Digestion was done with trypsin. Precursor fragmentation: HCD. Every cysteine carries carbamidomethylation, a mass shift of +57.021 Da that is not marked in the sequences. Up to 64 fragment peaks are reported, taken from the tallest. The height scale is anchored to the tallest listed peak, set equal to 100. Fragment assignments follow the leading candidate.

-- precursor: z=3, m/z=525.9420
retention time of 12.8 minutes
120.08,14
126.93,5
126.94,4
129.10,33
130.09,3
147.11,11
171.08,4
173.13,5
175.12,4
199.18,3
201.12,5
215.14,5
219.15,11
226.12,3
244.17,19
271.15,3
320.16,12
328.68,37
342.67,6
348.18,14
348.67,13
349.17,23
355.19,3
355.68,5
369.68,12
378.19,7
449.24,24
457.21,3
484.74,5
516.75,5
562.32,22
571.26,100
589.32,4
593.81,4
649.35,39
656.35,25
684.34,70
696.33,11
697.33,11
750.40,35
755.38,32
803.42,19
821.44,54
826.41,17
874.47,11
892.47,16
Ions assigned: 147.11 = y1 +K, 348.18 = y3 +NS, 449.24 = y4 +T, 562.32 = y5 +L, 649.35 = y6 +S, 750.40 = y7 +T, 821.44 = y8 +A, 892.47 = y9 +A, 271.15 = b2 +NR, 457.21 = b4 +GE, 571.26 = b5 +N, 684.34 = b6 +I, 342.67 = b6²⁺, 755.38 = b7 +A, 378.19 = b7²⁺, 826.41 = b8 +A, 129.10 = y1-H2O, 130.09 = y1-NH3, 803.42 = y8-H2O, 874.47 = y9-H2O, 369.68 = b7-NH3²⁺, 656.35 = a6, 173.13 = int SL-CO, 201.12 = int SL, 215.14 = int LT
Likeliest peptide: NRGENIAATSLTNSK (very strong, 99%)
PTMs: none
Elemental formula: C63H110N22O25
Theoretical neutral mass: 1574.8012 Da
Bonds covered: 11 of 14
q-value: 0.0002
Observed mass: 1574.804 Da